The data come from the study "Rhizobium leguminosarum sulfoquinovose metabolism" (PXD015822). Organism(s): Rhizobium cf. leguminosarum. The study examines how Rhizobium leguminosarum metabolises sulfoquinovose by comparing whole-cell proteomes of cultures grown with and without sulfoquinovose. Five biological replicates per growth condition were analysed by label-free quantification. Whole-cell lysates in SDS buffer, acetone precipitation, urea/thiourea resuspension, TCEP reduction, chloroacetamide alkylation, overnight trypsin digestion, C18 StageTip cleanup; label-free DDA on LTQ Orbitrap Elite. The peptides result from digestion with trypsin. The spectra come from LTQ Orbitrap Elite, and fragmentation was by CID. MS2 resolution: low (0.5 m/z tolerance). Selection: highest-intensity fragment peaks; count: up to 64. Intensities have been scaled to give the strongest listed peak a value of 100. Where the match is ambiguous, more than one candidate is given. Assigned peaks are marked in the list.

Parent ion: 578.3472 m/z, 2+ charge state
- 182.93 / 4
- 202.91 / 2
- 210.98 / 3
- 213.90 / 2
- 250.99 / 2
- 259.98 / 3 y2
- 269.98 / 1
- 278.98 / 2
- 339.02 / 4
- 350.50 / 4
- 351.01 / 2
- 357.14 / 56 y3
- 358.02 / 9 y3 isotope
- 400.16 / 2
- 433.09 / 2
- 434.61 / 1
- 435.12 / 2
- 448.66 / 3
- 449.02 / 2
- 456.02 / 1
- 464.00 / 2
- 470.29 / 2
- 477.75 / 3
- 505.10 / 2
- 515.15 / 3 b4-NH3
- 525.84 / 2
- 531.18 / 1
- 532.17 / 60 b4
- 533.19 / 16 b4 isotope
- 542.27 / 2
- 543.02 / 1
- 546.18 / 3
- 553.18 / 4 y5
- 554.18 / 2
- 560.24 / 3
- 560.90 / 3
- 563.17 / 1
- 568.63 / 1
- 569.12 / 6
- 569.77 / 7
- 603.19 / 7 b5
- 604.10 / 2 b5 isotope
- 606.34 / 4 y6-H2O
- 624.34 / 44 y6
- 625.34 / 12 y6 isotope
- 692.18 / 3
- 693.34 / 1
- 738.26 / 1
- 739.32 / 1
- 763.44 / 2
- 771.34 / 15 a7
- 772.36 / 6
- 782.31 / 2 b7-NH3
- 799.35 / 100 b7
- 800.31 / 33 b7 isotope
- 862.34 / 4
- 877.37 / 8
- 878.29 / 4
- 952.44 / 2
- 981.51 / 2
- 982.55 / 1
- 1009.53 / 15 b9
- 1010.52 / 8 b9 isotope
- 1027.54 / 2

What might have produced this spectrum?
RLFDAPVPLK
Probability: 99%

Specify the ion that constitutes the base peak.
The signal at m/z 799.35 corresponds to b7, namely the first 7 residues (RLFDAPV), charge 1+.

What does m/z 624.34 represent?
The signal at m/z 624.34 corresponds to y6, namely the last 6 residues (APVPLK), charge 1+.